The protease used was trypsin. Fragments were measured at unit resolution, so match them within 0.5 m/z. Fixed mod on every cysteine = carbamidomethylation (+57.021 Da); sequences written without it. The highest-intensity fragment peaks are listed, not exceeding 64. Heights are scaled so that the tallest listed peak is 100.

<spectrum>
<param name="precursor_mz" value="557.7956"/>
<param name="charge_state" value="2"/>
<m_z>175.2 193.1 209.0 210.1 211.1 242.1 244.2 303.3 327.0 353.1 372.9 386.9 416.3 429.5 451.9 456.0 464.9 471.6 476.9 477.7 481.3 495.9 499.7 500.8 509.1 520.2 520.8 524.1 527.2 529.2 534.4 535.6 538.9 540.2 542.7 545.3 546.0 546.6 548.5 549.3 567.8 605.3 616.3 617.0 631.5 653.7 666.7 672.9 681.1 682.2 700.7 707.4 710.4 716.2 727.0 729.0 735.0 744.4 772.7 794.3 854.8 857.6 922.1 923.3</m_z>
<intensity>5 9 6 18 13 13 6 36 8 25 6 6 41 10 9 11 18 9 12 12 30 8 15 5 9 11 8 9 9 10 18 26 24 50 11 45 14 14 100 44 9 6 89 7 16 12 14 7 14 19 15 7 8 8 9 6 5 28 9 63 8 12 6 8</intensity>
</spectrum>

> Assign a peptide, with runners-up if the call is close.
EQLQAEIQR [almost certain, 99%]

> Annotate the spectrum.
175.2 [y1], 303.3 [y2], 353.1 [b3-18], 372.9 [y6(2+)], 416.3 [y3], 429.5 [y7(2+)], 481.3 [b4-18], 545.3 [y4], 548.5 [precursor-18(2+)], 616.3 [y5], 744.4 [y6], 794.3 [b7-18], 857.6 [y7]